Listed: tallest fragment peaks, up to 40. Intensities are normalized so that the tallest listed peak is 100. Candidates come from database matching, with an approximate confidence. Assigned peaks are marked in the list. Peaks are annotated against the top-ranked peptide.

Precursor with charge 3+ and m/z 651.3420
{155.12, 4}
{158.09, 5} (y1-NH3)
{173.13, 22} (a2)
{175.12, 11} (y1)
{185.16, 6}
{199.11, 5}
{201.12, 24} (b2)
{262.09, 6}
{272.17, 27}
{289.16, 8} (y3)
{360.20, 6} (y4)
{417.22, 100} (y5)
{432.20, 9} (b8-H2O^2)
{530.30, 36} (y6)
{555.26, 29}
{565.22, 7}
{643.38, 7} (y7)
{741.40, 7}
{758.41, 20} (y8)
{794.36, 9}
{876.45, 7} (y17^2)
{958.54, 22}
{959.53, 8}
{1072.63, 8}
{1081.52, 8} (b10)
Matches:
1) LSPETSHELSIDLIGAGGR: 99%
Modifications: none
Mass error: +1.6 ppm
Explained intensity: 66%
Backbone bonds with an ion: 9 of 18
Source protein: Dihydroorotate dehydrogenase (quinone) (pyrD, Q9HZF8)
Position in protein: 12-30
Measured neutral mass: 1951.004 Da
Residues whose order the peaks leave open: L1-S2, P3-S10

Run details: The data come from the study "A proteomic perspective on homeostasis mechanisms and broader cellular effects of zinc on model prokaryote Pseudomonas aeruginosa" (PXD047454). The biological material was derived from Pseudomonas aeruginosa PAO1. Conditions of this sample: material: cells; medium: M9 minimal medium; time: 16 h (mid-log phase). The peptides result from digestion with trypsin. The mass spectrometer was Q Exactive.